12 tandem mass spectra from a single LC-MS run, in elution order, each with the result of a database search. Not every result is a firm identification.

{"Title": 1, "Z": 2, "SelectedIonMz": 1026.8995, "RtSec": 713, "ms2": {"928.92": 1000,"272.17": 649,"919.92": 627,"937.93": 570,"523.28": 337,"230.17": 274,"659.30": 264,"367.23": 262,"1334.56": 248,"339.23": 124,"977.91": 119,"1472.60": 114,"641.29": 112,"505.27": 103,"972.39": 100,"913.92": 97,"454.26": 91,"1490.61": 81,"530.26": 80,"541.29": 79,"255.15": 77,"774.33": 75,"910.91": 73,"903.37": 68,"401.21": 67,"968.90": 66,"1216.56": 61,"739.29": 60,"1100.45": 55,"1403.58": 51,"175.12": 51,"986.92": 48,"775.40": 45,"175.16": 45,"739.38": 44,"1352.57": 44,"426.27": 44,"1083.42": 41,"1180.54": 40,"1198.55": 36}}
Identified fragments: 175.12 y1 +R, 272.17 y2 +P, 401.21 y3 +E, 530.26 y4 +E, 659.30 y5 +E, 774.33 y6 +D, 903.37 y7 +E, 367.23 b1 +(+229.16)-H, 454.26 b2 +S, 255.15 y2-NH3, 641.29 y5-H2O, 972.39 y8-H3PO4, 1100.45 y9-H3PO4, 1334.56 y11-H3PO4, 523.28 b3-H3PO4, 339.23 a1, 426.27 a2, 977.91 p-H3PO4++, 230.17 cleaved tag
ID: (+229.16)-HSS(+79.97)PHQS(+79.97)EDEEEPR
Est. probability: 98%
Error: +0.9 ppm
Cleavages seen: 9 of 13
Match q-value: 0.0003
Source protein: Glycogen [starch] synthase, muscle (Gys1, Q9Z1E4)
Precursor neutral mass: 2051.784 Da

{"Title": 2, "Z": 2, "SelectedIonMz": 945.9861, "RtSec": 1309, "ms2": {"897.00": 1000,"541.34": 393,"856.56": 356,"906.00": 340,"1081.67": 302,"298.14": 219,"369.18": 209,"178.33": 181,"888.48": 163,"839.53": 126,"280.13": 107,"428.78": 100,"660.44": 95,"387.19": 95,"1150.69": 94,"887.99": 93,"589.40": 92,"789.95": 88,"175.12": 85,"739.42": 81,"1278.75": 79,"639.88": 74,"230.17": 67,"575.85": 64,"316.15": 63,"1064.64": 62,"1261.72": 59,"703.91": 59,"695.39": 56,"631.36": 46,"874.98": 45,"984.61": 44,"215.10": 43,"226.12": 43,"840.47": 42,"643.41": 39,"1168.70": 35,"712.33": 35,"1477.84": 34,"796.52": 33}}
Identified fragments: 175.12 y1 +R, 589.40 y3 +GK(+229.16), 660.44 y4 +A, 856.56 y6 +PV, 984.61 y7 +Q, 1081.67 y8 +P, 541.34 y8++, 215.10 b2 +(+42.01)-AT, 316.15 b3 +T, 387.19 b4 +A, 643.41 y4-NH3, 839.53 y6-NH3, 1064.64 y8-NH3, 1150.69 y9-H3PO4, 575.85 y9-H3PO4++, 1278.75 y10-H3PO4, 639.88 y10-H3PO4++, 703.91 y11-H3PO4++, 1477.84 y12-H3PO4, 739.42 y12-H3PO4++, 789.95 y13-H3PO4++, 840.47 y14-H3PO4++, 298.14 b3-H2O, 369.18 b4-H2O, 712.33 b7-H3PO4, 897.00 p-H3PO4++, 226.12 internal-PQ, 230.17 cleaved tag
ID: (+42.01)-ATTAQQS(+79.97)PQPVAGK(+229.16)R
Est. probability: 99%
Error: +0.7 ppm
Cleavages seen: 9 of 14
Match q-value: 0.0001
Source protein: THUMP domain-containing protein 1 (Thumpd1, Q99J36)
Precursor neutral mass: 1889.958 Da

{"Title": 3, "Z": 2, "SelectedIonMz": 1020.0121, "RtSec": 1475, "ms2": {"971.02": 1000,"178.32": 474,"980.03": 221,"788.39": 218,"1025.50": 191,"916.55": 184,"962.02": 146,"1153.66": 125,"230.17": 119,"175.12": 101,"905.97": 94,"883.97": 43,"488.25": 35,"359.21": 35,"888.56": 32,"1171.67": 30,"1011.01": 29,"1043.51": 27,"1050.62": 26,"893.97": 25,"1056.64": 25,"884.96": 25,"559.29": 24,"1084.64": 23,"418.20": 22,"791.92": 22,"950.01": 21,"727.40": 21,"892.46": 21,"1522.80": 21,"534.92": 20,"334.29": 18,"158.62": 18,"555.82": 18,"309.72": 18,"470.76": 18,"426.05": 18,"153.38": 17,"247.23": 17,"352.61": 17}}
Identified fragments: 175.12 y1 +R, 418.20 y3 +QD, 788.39 y7, 359.21 b1 +(+229.16)-E, 488.25 b2 +E, 559.29 b3 +A, 916.55 b4 +K(+229.16), 1084.64 b6 +PA, 1025.50 y10-H3PO4, 727.40 y12-H3PO4++, 791.92 y13-H3PO4++, 1153.66 b7-H3PO4, 883.97 b13-H3PO4++, 888.56 a4, 1056.64 a6, 971.02 p-H3PO4++, 1011.01 p-H2O++, 230.17 cleaved tag
ID: (+229.16)-EEAK(+229.16)PAS(+79.97)PSSVQDR
Est. probability: 95%
Error: -2.0 ppm
Cleavages seen: 8 of 13
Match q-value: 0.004
Source protein: Transport and Golgi organization protein 1 homolog (Mia3, Q8BI84)
Precursor neutral mass: 2038.010 Da

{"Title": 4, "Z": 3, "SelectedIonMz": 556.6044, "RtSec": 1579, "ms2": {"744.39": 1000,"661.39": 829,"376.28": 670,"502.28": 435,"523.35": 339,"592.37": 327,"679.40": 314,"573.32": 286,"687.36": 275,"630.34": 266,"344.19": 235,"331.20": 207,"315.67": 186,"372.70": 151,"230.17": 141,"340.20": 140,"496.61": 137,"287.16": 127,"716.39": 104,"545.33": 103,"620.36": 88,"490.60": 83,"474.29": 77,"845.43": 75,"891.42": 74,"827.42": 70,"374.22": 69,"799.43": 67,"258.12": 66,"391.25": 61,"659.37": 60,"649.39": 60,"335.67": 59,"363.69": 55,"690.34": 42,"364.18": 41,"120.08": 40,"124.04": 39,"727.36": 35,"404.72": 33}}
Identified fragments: 376.28 y1 +K(+229.16), 523.35 y2 +F, 690.34 y3 +S(+79.97), 374.22 b2 +(+229.16)-GS, 502.28 b3 +Q, 573.32 b4 +A, 630.34 b5 +G, 687.36 b6 +G, 744.39 b7 +G, 891.42 b8 +M(+15.99), 592.37 y3-H3PO4, 679.40 y4-H3PO4, 340.20 y4-H3PO4++, 727.36 b7-NH3, 827.42 b8-CH4SO, 474.29 a3, 545.33 a4, 659.37 a6, 716.39 a7, 120.08 immonium F, 230.17 cleaved tag
ID: (+229.16)-GSQAGGGM(+15.99)SS(+79.97)FK(+229.16)
Est. probability: 90%
Error: +7.3 ppm
Cleavages seen: 10 of 11
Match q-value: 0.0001
Source protein: Seminal vesicle secretory protein 5 (Svs5, P30933)
Precursor neutral mass: 1666.791 Da

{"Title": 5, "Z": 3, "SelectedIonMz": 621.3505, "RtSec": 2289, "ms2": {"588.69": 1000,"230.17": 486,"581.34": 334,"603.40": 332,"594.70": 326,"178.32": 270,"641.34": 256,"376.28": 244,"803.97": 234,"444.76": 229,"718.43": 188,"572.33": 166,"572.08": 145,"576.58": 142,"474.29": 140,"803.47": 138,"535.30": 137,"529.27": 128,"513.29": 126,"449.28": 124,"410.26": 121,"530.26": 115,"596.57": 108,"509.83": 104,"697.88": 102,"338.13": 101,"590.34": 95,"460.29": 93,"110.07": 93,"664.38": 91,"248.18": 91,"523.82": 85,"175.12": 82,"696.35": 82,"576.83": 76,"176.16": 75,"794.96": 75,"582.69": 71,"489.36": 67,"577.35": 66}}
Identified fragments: 376.28 y1 +K(+229.16), 489.36 y2 +L, 603.40 y3 +N, 718.43 y4 +D, 410.26 b3-H3PO4++, 474.29 b4-H3PO4++, 523.82 b5-H3PO4++, 581.34 b6-H3PO4++, 588.69 p-H3PO4+++, 230.17 cleaved tag
ID: (+229.16)-K(+229.16)YS(+79.97)QVDNLK(+229.16)
Est. probability: 99%
Error: -1.2 ppm
Cleavages seen: 4 of 8
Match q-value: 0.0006
Source protein: Actin-binding Rho-activating protein (Abra, Q8BUZ1)
Precursor neutral mass: 1861.030 Da

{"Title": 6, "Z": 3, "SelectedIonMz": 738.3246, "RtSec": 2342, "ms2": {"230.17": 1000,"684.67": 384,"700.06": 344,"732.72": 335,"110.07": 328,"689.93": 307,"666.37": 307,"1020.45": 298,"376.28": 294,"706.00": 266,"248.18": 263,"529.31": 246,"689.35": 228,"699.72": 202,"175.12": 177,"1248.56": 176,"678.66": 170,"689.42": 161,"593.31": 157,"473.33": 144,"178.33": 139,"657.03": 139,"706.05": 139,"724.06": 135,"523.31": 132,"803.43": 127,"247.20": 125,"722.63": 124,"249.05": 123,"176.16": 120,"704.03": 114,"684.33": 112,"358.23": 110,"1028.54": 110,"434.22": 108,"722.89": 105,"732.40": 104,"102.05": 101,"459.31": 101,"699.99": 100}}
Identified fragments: 175.12 y1 +R, 593.31 y5, 434.22 y7++ +HH, 358.23 b2 +(+229.16)-GA, 529.31 y5-CH4SO, 666.37 y6-CH4SO, 803.43 y7-CH4SO, 689.35 b5-H3PO4, 1020.45 b8-H3PO4, 1248.56 b10-H3PO4, 102.05 immonium E, 110.07 immonium H, 230.17 cleaved tag
ID: (+229.16)-GAFS(+79.97)DSEDIDHHSLM(+15.99)AR
Est. probability: 70%
Competing matches: (+229.16)-GAFSDS(+79.97)EDIDHHSLM(+15.99)AR, probability 20%
The site of the modification is ambiguous.
Source protein: Isoform 3 of Titin (Ttn, A2ASS6-3)
Precursor neutral mass: 2211.952 Da

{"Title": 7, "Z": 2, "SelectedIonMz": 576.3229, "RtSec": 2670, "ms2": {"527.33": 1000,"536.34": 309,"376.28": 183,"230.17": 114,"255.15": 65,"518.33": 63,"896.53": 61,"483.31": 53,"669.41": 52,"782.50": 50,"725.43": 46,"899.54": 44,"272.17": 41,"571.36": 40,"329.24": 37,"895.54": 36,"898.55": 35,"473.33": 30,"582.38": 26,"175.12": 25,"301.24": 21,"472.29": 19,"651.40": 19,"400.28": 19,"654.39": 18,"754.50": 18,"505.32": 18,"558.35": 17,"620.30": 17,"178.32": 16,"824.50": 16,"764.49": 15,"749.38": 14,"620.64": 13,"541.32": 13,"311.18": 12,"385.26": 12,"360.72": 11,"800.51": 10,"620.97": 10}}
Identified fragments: 175.12 y1 +R, 272.17 y2 +P, 385.26 y3 +L, 472.29 y4 +S, 571.36 y5 +V, 329.24 b1 +(+229.16)-V, 400.28 b2 +A, 255.15 y2-NH3, 654.39 y6-H3PO4, 725.43 y7-H3PO4, 483.31 b3-H3PO4, 582.38 b4-H3PO4, 669.41 b5-H3PO4, 749.38 b5-H2O, 782.50 b6-H3PO4, 301.24 a1, 527.33 p-H3PO4++, 230.17 cleaved tag
ID: (+229.16)-VAT(+79.97)VSLPR
Est. probability: 99%
Error: -0.1 ppm
Cleavages seen: 7 of 7
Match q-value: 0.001
Source protein: Trypsin (P00761)
Precursor neutral mass: 1150.631 Da

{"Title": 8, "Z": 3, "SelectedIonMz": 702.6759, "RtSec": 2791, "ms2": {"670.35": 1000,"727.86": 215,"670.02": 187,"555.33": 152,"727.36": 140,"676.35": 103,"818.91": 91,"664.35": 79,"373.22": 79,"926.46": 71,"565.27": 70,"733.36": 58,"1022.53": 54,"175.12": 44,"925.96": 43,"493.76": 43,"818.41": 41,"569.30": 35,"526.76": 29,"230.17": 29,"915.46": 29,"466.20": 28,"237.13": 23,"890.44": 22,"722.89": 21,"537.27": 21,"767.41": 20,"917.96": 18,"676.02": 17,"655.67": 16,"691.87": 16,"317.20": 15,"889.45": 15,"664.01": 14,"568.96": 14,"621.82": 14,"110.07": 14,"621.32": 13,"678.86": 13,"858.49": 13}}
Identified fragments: 175.12 y1 +R, 373.22 y3 +PT, 317.20 b1 +(+229.16)-S, 466.20 b2 +C(+45.99), 565.27 b3 +V, 733.36 b5 +PA, 493.76 b7++ +PR, 621.32 b10++ +PSA, 727.36 b12++ +PD, 555.33 y5-H3PO4, 670.35 y6-H3PO4, 767.41 y7-H3PO4, 1022.53 y10-H3PO4, 818.41 b14-H3PO4++, 537.27 a3, 670.02 p-H3PO4+++, 230.17 cleaved tag, 621.82 b10++ M+1, 727.86 b12++ M+1
ID: (+229.16)-SC(+45.99)VPAPRPSAPDLS(+79.97)PTR
Est. probability: 99%
Error: +2.7 ppm
Cleavages seen: 9 of 16
Precursor neutral mass: 2105.006 Da

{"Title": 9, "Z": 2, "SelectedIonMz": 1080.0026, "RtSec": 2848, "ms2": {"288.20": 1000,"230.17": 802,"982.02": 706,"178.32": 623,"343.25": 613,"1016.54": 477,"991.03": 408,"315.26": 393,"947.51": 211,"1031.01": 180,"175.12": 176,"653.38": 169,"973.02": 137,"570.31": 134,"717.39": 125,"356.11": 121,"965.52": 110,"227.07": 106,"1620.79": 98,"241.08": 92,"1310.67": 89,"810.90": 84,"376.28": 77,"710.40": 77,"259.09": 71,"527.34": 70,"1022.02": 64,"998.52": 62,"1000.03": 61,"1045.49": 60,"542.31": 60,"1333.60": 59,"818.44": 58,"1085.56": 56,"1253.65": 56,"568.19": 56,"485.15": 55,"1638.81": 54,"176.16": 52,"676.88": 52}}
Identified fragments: 175.12 y1 +R, 288.20 y2 +I, 717.39 y7, 818.44 y8 +T, 1016.54 y10 +PT, 343.25 b1 +(+229.16)-L, 527.34 b3 +PS, 998.52 y10-H2O, 1085.56 y11-H3PO4, 1253.65 y13-H3PO4, 1310.67 y14-H3PO4, 653.38 b5-H3PO4, 710.40 b6-H3PO4, 1045.49 b9-H3PO4, 315.26 a1, 1031.01 p-H3PO4++, 230.17 cleaved tag
ID: (+229.16)-LPSGS(+79.97)GPAS(+79.97)PTTGSAVDIR
Est. probability: 95%
Error: -0.2 ppm
Cleavages seen: 7 of 18
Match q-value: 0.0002
Source protein: AHNAK nucleoprotein (Ahnak, E9Q616)
Precursor neutral mass: 2157.991 Da

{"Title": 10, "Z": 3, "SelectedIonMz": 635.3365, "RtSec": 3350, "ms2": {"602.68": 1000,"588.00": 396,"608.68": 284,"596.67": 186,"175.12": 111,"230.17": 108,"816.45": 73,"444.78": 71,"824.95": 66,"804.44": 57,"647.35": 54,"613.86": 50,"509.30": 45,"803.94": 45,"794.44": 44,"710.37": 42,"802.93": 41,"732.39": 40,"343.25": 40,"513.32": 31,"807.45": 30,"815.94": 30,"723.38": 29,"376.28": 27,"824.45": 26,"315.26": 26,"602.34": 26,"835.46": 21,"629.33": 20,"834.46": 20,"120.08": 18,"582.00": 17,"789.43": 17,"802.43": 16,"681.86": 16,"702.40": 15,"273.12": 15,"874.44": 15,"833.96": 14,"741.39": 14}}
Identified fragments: 175.12 y1 +R, 444.78 y6++, 509.30 y7++ +E, 647.35 y9++ +FE, 343.25 b1 +(+229.16)-I, 273.12 y2-NH3, 681.86 y10-H3PO4++, 732.39 y11-H3PO4++, 513.32 b3-H3PO4, 789.43 b5-H3PO4, 702.40 b9-H3PO4++, 816.45 b11-H3PO4++, 315.26 a1, 602.68 p-H3PO4+++, 629.33 p-H2O+++, 120.08 immonium F, 230.17 cleaved tag
ID: (+229.16)-ITS(+79.97)FEEAK(+229.16)GLDR
Est. probability: 90%
Competing matches: (+229.16)-IT(+79.97)SFEEAK(+229.16)GLDR, probability 10%
The site of the modification is ambiguous.
Error: +1.0 ppm
Cleavages seen: 5 of 11
Source protein: Protein phosphatase 3 catalytic subunit alpha (Ppp3ca, P63328)
Precursor neutral mass: 1902.988 Da

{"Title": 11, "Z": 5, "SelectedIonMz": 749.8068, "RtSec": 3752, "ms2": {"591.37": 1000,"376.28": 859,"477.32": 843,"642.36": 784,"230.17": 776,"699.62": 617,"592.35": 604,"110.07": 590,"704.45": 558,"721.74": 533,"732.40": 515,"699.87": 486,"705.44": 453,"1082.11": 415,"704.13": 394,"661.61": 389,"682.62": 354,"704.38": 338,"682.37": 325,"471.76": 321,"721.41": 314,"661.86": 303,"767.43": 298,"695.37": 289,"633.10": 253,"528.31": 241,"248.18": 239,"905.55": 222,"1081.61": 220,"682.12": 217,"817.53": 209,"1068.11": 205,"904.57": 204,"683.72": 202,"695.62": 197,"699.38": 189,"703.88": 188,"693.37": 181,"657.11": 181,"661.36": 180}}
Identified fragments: 376.28 y1 +K(+229.16), 477.32 y2 +T, 591.37 y3 +N, 704.45 y4 +I, 817.53 y5 +L, 904.57 y6 +S, 471.76 b6++, 528.31 b7++ +L, 642.36 b9++ +LD, 1081.61 b17-H3PO4++, 110.07 immonium H, 230.17 cleaved tag, 1082.11 b17-H3PO4++ M+1
ID: (+229.16)-RVAEQELLDAS(+79.97)ERVQLLHTQNTSLINTK(+229.16)
Est. probability: 60%
Competing matches: (+229.16)-RVAEQELLDASERVQLLHT(+79.97)QNTSLINTK(+229.16), probability 15%; (+229.16)-RVAEQELLDASERVQLLHTQNT(+79.97)SLINTK(+229.16), probability 10%
The site of the modification is ambiguous.
Source protein: Myosin-4 (Myh4, Q5SX39)
Precursor neutral mass: 3743.998 Da

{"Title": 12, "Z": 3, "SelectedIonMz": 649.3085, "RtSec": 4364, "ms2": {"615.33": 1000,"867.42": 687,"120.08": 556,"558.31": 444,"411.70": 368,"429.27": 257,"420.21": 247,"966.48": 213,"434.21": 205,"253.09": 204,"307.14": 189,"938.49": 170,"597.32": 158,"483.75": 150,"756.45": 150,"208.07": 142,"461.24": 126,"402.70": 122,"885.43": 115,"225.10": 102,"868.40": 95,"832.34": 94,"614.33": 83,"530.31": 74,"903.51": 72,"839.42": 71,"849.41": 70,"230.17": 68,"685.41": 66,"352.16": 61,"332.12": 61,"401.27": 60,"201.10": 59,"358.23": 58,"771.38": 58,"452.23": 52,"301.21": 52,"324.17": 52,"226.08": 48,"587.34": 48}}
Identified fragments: 685.41 b5, 756.45 b6 +A, 903.51 b7 +F, 832.34 y8-H3PO4, 120.08 immonium F, 230.17 cleaved tag
ID: (+229.16)-LSSPAAFLPAC(+45.99)SS(+79.97)PSR
Est. probability: 45%
Competing matches: (+229.16)-LSSPAAFLPAC(+45.99)SSPS(+79.97)R, probability 25%; (+229.16)-LSSPAAFLPAC(+45.99)S(+79.97)SPSR, probability 20%
The site of the modification is ambiguous.
Source protein: C2 domain-containing protein 5 (C2cd5, Q7TPS5)
Precursor neutral mass: 1944.904 Da

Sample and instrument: Organism: Mus musculus. Conditions of this sample: strain: C57BL/6J; material: quadriceps muscle; extract: TiO2 phosphopeptide enrichment (acetyl-lysine flow-through); sex: male; mixed groups: young, aged, aged + Corylin, pooled reference. Peptides were produced with trypsin as the protease. Recorded on Orbitrap Fusion Lumos.